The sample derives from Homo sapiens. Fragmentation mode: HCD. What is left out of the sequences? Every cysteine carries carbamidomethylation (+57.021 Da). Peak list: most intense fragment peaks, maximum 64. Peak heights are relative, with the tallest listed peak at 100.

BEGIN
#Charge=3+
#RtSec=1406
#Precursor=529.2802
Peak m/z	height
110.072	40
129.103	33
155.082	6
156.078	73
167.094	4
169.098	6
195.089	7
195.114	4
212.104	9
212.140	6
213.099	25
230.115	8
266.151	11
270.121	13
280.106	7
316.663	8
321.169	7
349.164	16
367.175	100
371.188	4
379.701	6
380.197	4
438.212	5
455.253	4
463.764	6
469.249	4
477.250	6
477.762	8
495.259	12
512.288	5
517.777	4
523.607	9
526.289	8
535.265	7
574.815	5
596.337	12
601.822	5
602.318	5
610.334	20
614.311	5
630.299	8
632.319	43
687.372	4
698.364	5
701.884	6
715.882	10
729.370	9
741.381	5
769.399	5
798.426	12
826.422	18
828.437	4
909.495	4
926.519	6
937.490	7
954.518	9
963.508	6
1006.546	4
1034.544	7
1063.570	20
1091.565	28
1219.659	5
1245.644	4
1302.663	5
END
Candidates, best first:
1. KGAGNSSRPVPPAPGGH (very high)
Modifications: none
Error: +4.2 ppm
Intensity explained: 69%
From protein: Transmembrane protein 108 (TMEM108, Q6UXF1)
Precursor neutral mass: 1584.819 Da
Stretches of unproven order: G2-R8, P9-V10
Fragment annotation: 367.175 y4, 156.078 y1, 632.319 y7, 110.072 Imm-H, 213.099 y2, 610.334 b13^2, 349.164 y4-H2O, 270.121 y3, 266.151 internal PPA, 715.882 b16^2, 729.370 y16^2, 212.104 internal PGG, 523.607 parent-NH3^3, 954.518 b10, 316.663 y7^2, 526.289 b11^2, 477.762 b10^2, 195.089 y2-H2O, 535.265 y6, 937.490 b10-NH3, 1034.544 b11-NH3, 926.519 a10, 379.701 b8^2, 169.098 b2-NH3, 477.250 internal PPAPGG, 155.082 internal PG, 438.212 y5, 574.815 b12^2, 602.318 b13-NH3^2 13C, 601.822 b13-NH3^2, 1219.659 b13, 469.249 b10-NH3^2, 517.777 b11-NH3^2, 687.372 b15^2, 371.188 b8-NH3^2, 195.114 internal PP, 828.437 y9, 380.197 internal PAPGG